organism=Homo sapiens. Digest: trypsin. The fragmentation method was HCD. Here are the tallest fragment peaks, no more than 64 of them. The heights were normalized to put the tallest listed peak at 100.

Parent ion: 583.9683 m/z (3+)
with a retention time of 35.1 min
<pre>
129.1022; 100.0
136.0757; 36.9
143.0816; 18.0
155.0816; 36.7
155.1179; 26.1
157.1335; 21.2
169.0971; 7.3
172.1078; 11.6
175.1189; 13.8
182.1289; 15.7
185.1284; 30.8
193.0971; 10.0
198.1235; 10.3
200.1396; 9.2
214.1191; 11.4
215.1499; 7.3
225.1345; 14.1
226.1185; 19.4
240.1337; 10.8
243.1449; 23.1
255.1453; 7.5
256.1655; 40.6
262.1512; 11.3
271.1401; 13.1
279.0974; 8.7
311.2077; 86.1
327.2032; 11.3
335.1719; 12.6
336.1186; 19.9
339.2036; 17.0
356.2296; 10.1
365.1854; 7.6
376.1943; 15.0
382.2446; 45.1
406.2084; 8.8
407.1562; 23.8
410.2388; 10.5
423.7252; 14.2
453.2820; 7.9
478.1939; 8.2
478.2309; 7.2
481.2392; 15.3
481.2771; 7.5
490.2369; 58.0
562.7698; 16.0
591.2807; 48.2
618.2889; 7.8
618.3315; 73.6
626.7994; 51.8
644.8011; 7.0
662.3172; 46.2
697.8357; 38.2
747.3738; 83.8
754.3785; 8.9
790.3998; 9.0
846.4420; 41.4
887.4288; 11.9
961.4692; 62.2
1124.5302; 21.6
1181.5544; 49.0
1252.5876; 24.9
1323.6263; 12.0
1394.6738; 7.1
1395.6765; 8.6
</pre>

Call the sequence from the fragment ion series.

The precursor appears at m/z 583.9683 with charge 3+; its neutral mass is 1748.883 Da.

y ions in order from the C-terminus, measured from water plus a proton (19.018):
y1 175.1189: +156.1011 = R
y2 262.1512: +87.0323 = S
y3 376.1943: +114.0431 = N
y4 490.2369: +114.0426 = N
y5 618.3315: +128.0946 = K
y6 747.3738: +129.0423 = E
y7 846.4420: +99.0682 = V
y8 961.4692: +115.0272 = D
y9 1124.5302: +163.0610 = Y
y10 1181.5544: +57.0242 = G
y11 1252.5876: +71.0332 = A
y12 1323.6263: +71.0387 = A
y13 1394.6738: +71.0475 = A
Interval from the last y ion to the full peptide (MH+): 355.22 = a gap, not read here

From the N-terminus, the b series, with one proton (1.007) as its origin:
b1 172.1078: +171.1005 = K with the terminal +43.01
b2 243.1449: +71.0371 = A
b3 356.2296: +113.0847 = L/I

Peptide: (carb)-KALAAAGYDVEKNNSR | calculated mass: 1748.881 Da. These steps cannot tell L from I.

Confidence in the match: 99%
Peak annotations:
136.08 immonium Y
143.08 internal AA
157.13 internal AL-CO
172.11 b1
175.12 y1
185.13 internal AL
214.12 internal AAA
215.15 a2
225.13 b2-H2O
226.12 b2-NH3
243.14 b2
256.17 internal ALA
262.15 y2
271.14 internal AAAG
279.10 internal YD
327.20 internal ALAA
336.12 internal GYD
339.20 b3-NH3
356.23 b3
365.19 y6-H2O(2+)
376.19 y3
407.16 internal AGYD
410.24 b4-NH3
423.73 y7(2+)
481.24 y8(2+)
481.28 b5-NH3
490.24 y4
562.77 y9(2+)
591.28 y10(2+)
618.29 y11-NH3(2+)
618.33 y5
626.80 y11(2+)
662.32 y12(2+)
697.84 y13(2+)
747.37 y6
754.38 y14(2+)
846.44 y7
887.43 b9-NH3
961.47 y8
1124.53 y9
1181.55 y10
1252.59 y11
1323.63 y12
1394.67 y13
1395.68 y13 isotope